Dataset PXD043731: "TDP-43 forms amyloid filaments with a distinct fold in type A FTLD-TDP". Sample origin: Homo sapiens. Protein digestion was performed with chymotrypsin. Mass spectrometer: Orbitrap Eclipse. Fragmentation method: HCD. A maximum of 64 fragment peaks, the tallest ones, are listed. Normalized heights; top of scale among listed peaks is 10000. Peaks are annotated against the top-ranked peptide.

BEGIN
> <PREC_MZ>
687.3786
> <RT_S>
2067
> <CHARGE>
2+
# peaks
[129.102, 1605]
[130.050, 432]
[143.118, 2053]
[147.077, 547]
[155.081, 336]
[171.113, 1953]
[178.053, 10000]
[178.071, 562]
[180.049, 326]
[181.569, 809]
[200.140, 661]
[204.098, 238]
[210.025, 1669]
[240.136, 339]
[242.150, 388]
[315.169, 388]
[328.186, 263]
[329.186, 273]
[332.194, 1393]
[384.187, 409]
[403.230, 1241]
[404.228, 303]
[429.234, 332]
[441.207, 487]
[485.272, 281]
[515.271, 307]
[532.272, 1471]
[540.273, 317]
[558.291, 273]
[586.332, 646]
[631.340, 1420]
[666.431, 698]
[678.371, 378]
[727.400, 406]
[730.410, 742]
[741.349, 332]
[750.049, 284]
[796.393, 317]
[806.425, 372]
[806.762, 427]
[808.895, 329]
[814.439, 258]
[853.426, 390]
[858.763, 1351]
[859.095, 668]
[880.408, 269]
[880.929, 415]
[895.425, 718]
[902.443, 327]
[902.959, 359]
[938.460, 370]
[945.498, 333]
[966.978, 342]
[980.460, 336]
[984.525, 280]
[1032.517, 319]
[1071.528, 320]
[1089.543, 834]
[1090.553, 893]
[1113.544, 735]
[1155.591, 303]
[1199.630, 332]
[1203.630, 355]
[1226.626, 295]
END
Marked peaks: y6 at 631.340 | y3 at 332.194 | y11 iso1 at 1090.553 | y11 at 1089.543 | y1 at 147.077 | y1-NH3 at 130.050 | y3-NH3 at 315.169 | precursor-H2O²⁺ at 678.371 | y9 at 945.498 | y2 at 204.098
Shortlist:
1. KRSGGKELEGKGQ [strong, 85%]
Modifications: none; Formula: C56H100N20O20; Precursor mass error: +0.3 ppm; Matched intensity: 15%; Bonds covered: 6 of 12; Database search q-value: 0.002; Protein match: Midasin (MDN1, Q9NU22); Protein positions: 3477-3489; Organism: Homo sapiens; Cleavage: one end was not made by the enzyme